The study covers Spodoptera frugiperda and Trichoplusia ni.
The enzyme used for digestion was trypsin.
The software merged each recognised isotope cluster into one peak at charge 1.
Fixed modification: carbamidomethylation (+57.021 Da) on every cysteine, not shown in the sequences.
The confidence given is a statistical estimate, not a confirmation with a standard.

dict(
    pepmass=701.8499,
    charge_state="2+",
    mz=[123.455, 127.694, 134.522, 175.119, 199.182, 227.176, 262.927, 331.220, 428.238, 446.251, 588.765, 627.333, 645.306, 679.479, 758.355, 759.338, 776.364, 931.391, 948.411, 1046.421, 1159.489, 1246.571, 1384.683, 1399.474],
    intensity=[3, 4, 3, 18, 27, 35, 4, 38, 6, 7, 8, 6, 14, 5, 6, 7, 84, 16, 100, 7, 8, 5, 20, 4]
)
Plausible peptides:
1) LLIDGDGTGDDRR	confident, 99%
PTMs: none; Chemical formula: C56H95N19O23; Error: +0.3 ppm; Order not shown by the fragments: I3-D4, G5-D6, G7-D10
Peak identities: 175.119 -> y1, 331.220 -> y2, 446.251 -> y3, 776.364 -> y7, 948.411 -> y9, 588.765 -> y11 2+, 645.306 -> y12 2+, 227.176 -> b2, 627.333 -> b6, 428.238 -> y3-H2O, 758.355 -> y7-H2O, 759.338 -> y7-NH3, 931.391 -> y9-NH3, 1046.421 -> y10-NH3, 1159.489 -> y11-NH3, 199.182 -> a2